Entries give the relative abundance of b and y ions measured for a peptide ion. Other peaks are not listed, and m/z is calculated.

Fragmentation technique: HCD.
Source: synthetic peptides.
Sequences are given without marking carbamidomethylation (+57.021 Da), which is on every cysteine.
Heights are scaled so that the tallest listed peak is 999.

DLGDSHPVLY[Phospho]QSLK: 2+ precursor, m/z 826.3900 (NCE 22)
147.113 [140] <y1>
229.118 [30] <b2>
260.197 [60] <y2>
347.229 [60] <y3>
401.167 [50] <b4>
475.287 [70] <y4>
488.199 [50] <b5>
582.794 [180] <y9^2+>
625.258 [849] <b6>
626.310 [629] <y10^2+>
683.824 [100] <y11^2+>
696.795 [70] <b12^2+>
712.334 [549] <y12^2+>
718.317 [130] <y5>
753.337 [30] <b13^2+>
768.877 [889] <y13^2+>
821.379 [160] <b8>
831.401 [180] <y6>
934.463 [110] <b9>
1027.522 [999] <y8>
1164.581 [50] <y9>
1177.493 [60] <b10>
1251.613 [50] <y10>
1305.551 [50] <b11>
1392.583 [30] <b12>
1505.667 [110] <b13>

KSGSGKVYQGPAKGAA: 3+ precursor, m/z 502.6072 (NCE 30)
161.092 [40] <y2>
216.134 [50] <b2>
218.114 [40] <y3>
257.653 [40] <y6^2+>
273.156 [40] <b3>
346.208 [120] <y4>
350.193 [30] <y8^2+>
404.222 [60] <b8^2+>
417.209 [50] <b5>
431.725 [50] <y9^2+>
468.251 [30] <b9^2+>
496.762 [30] <b10^2+>
514.298 [140] <y6>
545.304 [110] <b6>
571.320 [490] <y7>
573.817 [40] <y12^2+>
580.807 [110] <b12^2+>
617.333 [50] <y13^2+>
644.373 [50] <b7>
644.854 [190] <b13^2+>
645.844 [340] <y14^2+>
673.365 [50] <b14^2+>
689.360 [999] <y15^2+>
699.378 [80] <y8>
708.883 [40] <b15^2+>
862.442 [130] <y9>
961.510 [60] <y10>

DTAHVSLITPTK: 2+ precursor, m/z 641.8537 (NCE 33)
147.113 [230] <y1>
217.082 [60] <b2>
248.160 [200] <y2>
345.213 [999] <y3>
425.178 [619] <b4>
446.261 [330] <y4>
469.751 [30] <b9^2+>
498.298 [330] <y9^2+>
524.246 [370] <b5>
533.816 [100] <y10^2+>
559.345 [60] <y5>
584.340 [50] <y11^2+>
611.278 [220] <b6>
672.429 [60] <y6>
724.362 [220] <b7>
759.461 [490] <y7>
837.446 [200] <b8>
858.529 [360] <y8>
938.494 [120] <b9>
995.588 [100] <y9>
1066.625 [40] <y10>

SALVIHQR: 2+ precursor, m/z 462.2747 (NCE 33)
159.076 [240] <b2>
175.119 [130] <y1>
272.160 [460] <b3>
277.164 [120] <y4^2+>
303.178 [140] <y2>
326.698 [100] <y5^2+>
371.229 [90] <b4>
383.240 [140] <y6^2+>
418.759 [40] <y7^2+>
440.236 [539] <y3>
553.320 [999] <y4>
652.389 [709] <y5>
765.473 [310] <y6>
836.510 [20] <y7>